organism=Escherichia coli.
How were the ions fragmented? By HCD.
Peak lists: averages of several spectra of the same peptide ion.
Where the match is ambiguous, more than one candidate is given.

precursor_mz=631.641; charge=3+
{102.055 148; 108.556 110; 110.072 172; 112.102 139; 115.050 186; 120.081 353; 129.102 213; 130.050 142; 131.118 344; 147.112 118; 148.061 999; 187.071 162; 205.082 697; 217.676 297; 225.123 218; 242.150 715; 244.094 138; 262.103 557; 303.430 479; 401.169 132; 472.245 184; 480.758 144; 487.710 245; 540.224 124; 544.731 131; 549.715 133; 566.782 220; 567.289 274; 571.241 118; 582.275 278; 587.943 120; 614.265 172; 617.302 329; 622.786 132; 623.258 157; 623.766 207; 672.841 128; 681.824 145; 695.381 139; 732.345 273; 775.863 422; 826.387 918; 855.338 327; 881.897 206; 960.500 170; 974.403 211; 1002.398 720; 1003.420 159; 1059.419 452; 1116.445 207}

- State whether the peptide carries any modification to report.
  Yes. Present: deamidation on N9.

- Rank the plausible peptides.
  IQTSTETGN[+0.9840]QHKYQTR - high

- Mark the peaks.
  826.387: y14 2+, 242.150: b2, 775.863: y13 2+, 617.302: y10 2+, 567.289: y4, 732.345: y12 2+, 566.782: y9 2+, 225.123: b2-NH3, 881.897: y15-NH3 2+, 472.245: y7-NH3 2+, 110.072: Imm-H, 960.500: y7, 102.055: Imm-E, 681.824: y11 2+, 480.758: y7 2+, 695.381: y5

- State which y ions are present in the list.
  y4, y5, y7, y9, y10, y11, y12, y13 and y14.

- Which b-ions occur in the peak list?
  b2.